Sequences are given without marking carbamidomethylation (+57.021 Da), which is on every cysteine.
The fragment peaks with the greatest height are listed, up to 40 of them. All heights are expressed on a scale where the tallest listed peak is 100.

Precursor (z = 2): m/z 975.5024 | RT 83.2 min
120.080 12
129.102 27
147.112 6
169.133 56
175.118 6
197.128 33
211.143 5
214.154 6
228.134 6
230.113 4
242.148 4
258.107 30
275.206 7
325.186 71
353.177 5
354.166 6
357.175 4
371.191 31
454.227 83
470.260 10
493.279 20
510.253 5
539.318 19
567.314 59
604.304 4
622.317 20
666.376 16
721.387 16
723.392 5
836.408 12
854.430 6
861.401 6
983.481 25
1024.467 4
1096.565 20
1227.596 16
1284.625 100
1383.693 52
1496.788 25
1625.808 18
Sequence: PVQELVGMIFDVESMKK (0.99)
Modified residues: none
Elemental formula: C87H144N20O26S2
Error: -5.1 ppm
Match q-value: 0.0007
Precursor neutral mass: 1948.990 Da
Marked peaks: {"F immonium": 120.080, "y1-H2O": 129.102, "y1": 147.112, "a2": 169.133, "b2": 197.128, "int. VQ": 228.134, "int. QE-CO": 230.113, "int. QE": 258.107, "y2": 275.206, "b3": 325.186, "int. QEL-H2O": 353.177, "int. VQE": 357.175, "int. QEL": 371.191, "b4": 454.227, "int. VQEL": 470.260, "y4": 493.279, "a5": 539.318, "b5": 567.314, "y5-H2O": 604.304, "y5": 622.317, "b6": 666.376, "y6": 721.387, "b7": 723.392, "y7": 836.408, "b8": 854.430, "y8": 983.481, "y9": 1096.565, "y10": 1227.596, "y11": 1284.625, "y12": 1383.693, "y13": 1496.788, "y14": 1625.808}

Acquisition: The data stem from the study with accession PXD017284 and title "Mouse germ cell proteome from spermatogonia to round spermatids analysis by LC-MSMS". Taxonomy: Mus musculus. Experimental condition: material: male germ cells; fraction: fraction 5. The peptides come from proteins digested with trypsin. Fragmentation was carried out by HCD, with Q Exactive HF as the instrument.